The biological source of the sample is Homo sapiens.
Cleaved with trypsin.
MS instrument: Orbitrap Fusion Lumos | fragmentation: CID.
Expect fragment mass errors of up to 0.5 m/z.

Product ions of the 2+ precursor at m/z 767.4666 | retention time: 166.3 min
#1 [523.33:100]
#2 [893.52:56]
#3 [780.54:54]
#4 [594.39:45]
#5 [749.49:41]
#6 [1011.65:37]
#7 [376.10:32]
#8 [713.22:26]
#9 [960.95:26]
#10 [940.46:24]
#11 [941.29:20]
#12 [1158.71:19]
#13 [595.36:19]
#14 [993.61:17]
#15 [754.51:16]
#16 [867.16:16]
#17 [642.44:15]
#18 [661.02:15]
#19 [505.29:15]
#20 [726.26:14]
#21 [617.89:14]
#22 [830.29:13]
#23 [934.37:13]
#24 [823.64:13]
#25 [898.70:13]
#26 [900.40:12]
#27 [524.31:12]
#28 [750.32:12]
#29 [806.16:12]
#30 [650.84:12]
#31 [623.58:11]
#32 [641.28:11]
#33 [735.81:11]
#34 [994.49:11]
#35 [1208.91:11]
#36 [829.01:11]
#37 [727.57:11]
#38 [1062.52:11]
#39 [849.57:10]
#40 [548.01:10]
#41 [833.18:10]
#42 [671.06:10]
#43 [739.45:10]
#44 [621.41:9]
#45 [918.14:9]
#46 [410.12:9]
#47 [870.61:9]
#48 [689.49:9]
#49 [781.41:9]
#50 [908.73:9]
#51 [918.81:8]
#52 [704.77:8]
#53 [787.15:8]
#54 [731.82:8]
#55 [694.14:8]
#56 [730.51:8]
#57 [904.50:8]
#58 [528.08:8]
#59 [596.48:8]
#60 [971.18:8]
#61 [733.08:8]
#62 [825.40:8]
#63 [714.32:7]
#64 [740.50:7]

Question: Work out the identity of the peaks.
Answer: 376.10 y1 +K(+229.16), 523.33 y2 +F, 594.39 y3 +A, 780.54 y4 +W, 893.52 y5 +I, 641.28 b6, 754.51 b7 +I, 940.46 b8 +W, 1011.65 b9 +A, 1158.71 b10 +F, 505.29 y2-18, 993.61 b9-18, 524.31 y2 M+1, 595.36 y3 M+1, 781.41 y4 M+1, 994.49 b9-18 M+1

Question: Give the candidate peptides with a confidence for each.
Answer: LVLDSIIWAFK(+229.16) [firm]

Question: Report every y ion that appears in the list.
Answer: y1, y2, y3, y4 and y5.

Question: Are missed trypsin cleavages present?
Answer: None present.

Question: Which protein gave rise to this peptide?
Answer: Exportin-1 (XPO1, O14980), residues 873 to 883.